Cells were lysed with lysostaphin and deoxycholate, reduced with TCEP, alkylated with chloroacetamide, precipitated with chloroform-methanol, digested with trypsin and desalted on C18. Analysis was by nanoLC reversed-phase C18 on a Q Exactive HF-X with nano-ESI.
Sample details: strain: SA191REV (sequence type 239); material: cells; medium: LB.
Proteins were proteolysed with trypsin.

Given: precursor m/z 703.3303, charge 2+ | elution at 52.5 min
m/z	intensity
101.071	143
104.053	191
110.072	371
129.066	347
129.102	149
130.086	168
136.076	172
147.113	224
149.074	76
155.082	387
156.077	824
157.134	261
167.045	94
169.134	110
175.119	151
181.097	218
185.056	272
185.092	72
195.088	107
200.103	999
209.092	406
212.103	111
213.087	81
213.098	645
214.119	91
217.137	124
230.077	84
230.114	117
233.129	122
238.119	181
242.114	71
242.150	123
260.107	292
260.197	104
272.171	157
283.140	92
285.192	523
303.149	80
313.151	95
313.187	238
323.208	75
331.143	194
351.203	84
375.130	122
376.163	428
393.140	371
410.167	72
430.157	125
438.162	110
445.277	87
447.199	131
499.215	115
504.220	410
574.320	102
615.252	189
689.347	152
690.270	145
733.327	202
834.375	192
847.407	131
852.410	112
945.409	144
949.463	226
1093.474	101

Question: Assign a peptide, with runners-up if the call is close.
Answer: AGAIMQTTQGAYGH (99%)

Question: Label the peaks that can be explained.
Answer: a2 (101.071), immonium M (104.053), immonium H (110.072), b2 (129.066), immonium Y (136.076), y1 (156.077), y2-H2O (195.088), b3 (200.103), int. QT-H2O (212.103), y2 (213.098), int. QT (230.114), int. GAI (242.150), int. MQ (260.107), a4 (285.192), b4 (313.187), y3 (376.163), y4 (447.199), y5 (504.220), y6-NH3 (615.252), y7 (733.327), y8 (834.375), y9-NH3 (945.409), y10 (1093.474)

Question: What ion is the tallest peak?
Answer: m/z 200.103: b3, the first 3 residues (AGA), charge 1+.